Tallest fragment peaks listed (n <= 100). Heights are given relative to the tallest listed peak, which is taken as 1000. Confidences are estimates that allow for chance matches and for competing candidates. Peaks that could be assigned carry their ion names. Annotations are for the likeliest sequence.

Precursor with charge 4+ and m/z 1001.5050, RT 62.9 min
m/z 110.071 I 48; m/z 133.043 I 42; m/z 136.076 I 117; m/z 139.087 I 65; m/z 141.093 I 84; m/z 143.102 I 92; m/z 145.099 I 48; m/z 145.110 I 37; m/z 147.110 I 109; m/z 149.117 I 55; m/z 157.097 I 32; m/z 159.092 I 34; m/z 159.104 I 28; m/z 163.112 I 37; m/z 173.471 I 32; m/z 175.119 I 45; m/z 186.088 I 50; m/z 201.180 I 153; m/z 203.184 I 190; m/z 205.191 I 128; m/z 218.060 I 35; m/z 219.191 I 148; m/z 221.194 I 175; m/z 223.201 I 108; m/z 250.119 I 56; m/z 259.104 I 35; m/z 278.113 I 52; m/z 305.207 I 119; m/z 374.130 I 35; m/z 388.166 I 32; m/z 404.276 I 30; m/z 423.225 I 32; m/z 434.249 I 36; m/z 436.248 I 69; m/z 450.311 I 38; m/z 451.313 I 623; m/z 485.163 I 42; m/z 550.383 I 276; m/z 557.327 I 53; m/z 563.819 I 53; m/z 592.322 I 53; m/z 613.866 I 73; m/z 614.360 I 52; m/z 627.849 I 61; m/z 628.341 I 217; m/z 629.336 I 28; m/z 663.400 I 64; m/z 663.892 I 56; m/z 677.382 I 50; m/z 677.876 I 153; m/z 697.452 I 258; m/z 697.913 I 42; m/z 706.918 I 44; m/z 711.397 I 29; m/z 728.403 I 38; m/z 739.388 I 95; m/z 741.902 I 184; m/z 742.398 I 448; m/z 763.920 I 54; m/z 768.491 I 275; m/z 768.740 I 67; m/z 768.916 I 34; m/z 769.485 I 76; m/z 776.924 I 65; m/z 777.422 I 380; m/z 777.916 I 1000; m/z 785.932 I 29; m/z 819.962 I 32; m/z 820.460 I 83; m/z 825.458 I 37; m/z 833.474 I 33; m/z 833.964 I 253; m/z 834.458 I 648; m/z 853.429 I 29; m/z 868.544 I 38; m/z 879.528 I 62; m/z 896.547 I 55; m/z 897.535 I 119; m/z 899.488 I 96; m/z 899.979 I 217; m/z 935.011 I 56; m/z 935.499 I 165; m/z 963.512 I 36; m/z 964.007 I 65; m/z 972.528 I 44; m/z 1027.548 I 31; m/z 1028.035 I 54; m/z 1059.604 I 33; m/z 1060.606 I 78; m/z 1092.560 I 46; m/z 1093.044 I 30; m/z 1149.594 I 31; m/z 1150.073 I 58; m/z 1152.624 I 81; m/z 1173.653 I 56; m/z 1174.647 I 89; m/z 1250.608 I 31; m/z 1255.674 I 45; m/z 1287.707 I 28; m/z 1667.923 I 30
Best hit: no peptide assigned

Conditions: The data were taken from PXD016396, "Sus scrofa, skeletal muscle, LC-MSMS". The sample derives from Sus scrofa domesticus. Conditions of this sample: run type: fraction series; strain: Duroc x Landrace x Large White crossbred; material: longissimus dorsi skeletal muscle; multiplexed diets: control (1.31% lysine), lysine deficiency (0.83% lysine), lysine rescue, pooled reference; fraction: 12. The sample was digested using trypsin. Instrument: Orbitrap Fusion; fragmentation: HCD.